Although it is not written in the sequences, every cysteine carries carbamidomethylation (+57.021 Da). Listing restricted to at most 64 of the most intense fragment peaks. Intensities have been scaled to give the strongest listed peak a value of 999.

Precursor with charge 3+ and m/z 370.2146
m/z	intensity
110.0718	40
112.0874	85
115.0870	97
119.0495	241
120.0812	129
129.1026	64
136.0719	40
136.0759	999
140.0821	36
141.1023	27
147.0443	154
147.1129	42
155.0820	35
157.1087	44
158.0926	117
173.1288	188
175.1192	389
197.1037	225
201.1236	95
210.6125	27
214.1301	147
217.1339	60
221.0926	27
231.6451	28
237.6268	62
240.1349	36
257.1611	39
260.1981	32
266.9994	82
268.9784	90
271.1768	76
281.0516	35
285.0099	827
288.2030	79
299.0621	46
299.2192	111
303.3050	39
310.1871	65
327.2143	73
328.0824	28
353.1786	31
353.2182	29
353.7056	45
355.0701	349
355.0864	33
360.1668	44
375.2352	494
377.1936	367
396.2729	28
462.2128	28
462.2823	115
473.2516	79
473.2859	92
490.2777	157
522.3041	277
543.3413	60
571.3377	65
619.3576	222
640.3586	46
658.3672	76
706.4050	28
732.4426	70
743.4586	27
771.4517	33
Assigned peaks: 112.0874 imm. R-NH3, 120.0812 imm. F, 136.0759 imm. Y, 157.1087 y1-H2O, 158.0926 y1-NH3, 173.1288 internal SI-CO, 175.1192 y1, 201.1236 internal SI, 214.1301 internal GR, 221.0926 b2, 271.1768 y2-NH3, 288.2030 y2, 327.2143 internal GRL, 360.1668 b3-NH3, 375.2352 y3, 377.1936 b3, 462.2823 a4, 473.2516 b4-NH3, 473.2859 y8++, 490.2777 b4, 522.3041 y4, 619.3576 y5, 732.4426 y6
Assignment: YGRLPFSIR (prob. 0.99)
Modifications: none
Calculated mass: 1107.6189 Da
Precursor error: +2.8 ppm
Intensity explained: 56%
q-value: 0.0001
Species: Mus musculus
Neutral mass: 1107.622 Da
Stretches of unproven order: none

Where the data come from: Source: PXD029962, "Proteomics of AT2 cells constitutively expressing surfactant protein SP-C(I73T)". The sample originates from Mus musculus. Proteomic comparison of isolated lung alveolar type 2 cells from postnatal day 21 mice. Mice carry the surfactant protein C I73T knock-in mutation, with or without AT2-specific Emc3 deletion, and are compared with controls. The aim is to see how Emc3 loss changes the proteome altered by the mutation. Recorded for this sample: strain: C57BL/6J; material: isolated lung alveolar type 2 cells; genotype: Sftpc I73T knock-in with Emc3 deletion in AT2 cells (I73T/CreERT;Emc3 flox/flox). Cleavage enzyme: trypsin. Data were collected with HCD fragmentation on Q Exactive HF.